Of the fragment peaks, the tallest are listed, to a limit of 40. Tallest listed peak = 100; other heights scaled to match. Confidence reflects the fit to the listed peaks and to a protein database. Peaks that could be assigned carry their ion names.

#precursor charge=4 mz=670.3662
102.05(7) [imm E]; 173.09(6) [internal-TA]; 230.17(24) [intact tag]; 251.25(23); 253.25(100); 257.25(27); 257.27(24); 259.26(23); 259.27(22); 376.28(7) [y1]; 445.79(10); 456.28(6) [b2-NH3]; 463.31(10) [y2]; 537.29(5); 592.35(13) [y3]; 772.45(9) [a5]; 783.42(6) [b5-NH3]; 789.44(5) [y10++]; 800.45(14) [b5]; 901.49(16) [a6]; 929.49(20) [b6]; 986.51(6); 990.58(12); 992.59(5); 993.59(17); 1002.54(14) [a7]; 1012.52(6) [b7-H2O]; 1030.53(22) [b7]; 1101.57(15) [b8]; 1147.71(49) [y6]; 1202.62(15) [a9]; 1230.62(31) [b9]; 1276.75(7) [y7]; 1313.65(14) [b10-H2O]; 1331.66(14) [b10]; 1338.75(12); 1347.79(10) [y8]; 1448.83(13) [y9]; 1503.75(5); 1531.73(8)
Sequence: [TMT6plex]-RSPTEETAETAEPTK[TMT6plex]ESK[TMT6plex]
Confidence: high, 99%
Mods: a TMT 6/10/11-plex tag on the N-terminus, a TMT 6/10/11-plex tag on K15 and a TMT 6/10/11-plex tag on K18
Molecular formula: C105[13C]12H195N26[15N]3O41
Calculated monoisotopic mass: 2677.4379 Da
Error: -0.8 ppm
Explained intensity: 54%
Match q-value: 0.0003
From protein: Glycogenin glucosyltransferase (MGAL_10B012400, A0A8B6HP07)

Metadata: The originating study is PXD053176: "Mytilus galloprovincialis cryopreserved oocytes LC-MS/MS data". Species sampled: Mytilus galloprovincialis. Sample conditions: material: oocytes; multiplexed conditions: seawater control, DMSO 1.5 M, ethylene glycol 1.5 M, each cryoprotectant with flash freezing or monitored slow freezing; fraction: 3. Protease used: trypsin. Instrument of acquisition: LTQ Orbitrap Elite.